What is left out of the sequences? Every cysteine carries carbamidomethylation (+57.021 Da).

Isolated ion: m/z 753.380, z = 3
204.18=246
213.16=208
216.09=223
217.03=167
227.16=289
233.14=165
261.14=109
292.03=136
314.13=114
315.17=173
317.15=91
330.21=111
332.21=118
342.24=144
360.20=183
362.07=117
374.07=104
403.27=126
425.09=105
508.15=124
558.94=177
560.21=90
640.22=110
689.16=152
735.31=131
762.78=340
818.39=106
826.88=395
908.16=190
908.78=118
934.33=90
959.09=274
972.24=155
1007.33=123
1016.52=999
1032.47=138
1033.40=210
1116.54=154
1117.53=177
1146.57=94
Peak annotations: {"204.18": "y2", "227.16": "b2", "314.13": "y3-H2O or a3", "315.17": "y3-NH3", "332.21": "y3", "342.24": "b3", "403.27": "y4", "735.31": "y7", "762.78": "y13^2 or b12^2", "826.88": "y14^2", "908.78": "y15^2", "959.09": "y16^2", "1016.52": "y17^2"}
Leading candidate: LIDTYQFM[Oxidation]EPLRNFAAQGK
Match confidence: highly likely
Alternatives: -
Modified residues: oxidation on M8
Theoretical neutral mass: 2257.1201 Da
Intensity explained: 48%
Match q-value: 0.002
Protein match: Pyridoxal 5'-phosphate synthase subunit PdxT (pdxT, A0A0M0KST8)
Species: Bacillus subtilis
Observed mass: 2257.118 Da

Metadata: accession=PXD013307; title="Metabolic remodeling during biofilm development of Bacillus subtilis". The sample analysed here came from Bacillus subtilis subsp. subtilis NCIB 3610 = ATCC 6051 = DSM 10. The peptides result from digestion with trypsin. Peptide fragmentation: HCD. Fragments were measured at unit resolution, so match them within 0.5 m/z.